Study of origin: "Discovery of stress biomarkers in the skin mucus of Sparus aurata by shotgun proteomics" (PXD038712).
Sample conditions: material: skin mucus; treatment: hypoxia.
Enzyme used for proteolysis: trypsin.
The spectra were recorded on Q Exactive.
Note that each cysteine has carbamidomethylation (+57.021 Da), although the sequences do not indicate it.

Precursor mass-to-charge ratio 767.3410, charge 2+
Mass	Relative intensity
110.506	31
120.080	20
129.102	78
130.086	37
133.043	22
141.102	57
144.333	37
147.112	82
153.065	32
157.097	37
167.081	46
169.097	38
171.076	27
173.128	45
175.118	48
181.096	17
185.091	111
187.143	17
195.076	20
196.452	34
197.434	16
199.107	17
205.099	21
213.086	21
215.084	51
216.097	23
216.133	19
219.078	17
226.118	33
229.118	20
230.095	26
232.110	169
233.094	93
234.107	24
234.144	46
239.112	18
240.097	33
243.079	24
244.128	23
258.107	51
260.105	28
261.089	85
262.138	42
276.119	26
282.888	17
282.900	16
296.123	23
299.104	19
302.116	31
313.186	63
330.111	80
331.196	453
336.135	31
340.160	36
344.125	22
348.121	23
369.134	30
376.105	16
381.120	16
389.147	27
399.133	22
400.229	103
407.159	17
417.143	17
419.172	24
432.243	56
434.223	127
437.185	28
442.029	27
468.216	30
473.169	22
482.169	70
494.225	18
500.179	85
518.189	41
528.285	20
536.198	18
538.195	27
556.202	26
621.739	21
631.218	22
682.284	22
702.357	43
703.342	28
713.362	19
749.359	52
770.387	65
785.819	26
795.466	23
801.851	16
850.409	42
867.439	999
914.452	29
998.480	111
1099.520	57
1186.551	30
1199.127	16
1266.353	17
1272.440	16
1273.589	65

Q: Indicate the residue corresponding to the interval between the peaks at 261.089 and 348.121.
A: The residue matching the gap of 87.032 is serine (S), residue mass 87.032.

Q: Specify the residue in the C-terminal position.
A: R, that is, arginine.

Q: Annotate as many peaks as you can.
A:
* 175.118 = y1 +R
* 400.229 = y3 +PQ
* 528.285 = y4 +Q
* 713.362 = y6 +GQ
* 770.387 = y7 +G
* 867.439 = y8 +P
* 434.223 = y8²⁺
* 998.480 = y9 +M
* 1099.520 = y10 +T
* 1186.551 = y11 +S
* 1273.589 = y12 +S
* 261.089 = b2 +EM
* 348.121 = b3 +S
* 536.198 = b5 +ST
* 850.409 = y8-NH3
* 243.079 = b2-H2O
* 330.111 = b3-H2O
* 417.143 = b4-H2O
* 518.189 = b5-H2O
* 233.094 = a2
* 219.078 = MS internal
* 226.118 = QP internal
* 258.107 = SST-H2O internal
* 276.119 = SST internal
* 340.160 = PGGQ internal
* 407.159 = MSST internal
* 468.216 = PGGQQ internal

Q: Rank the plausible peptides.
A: EMSSTMPGGQQPQR [0.99]

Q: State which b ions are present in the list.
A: b2, b3 and b5.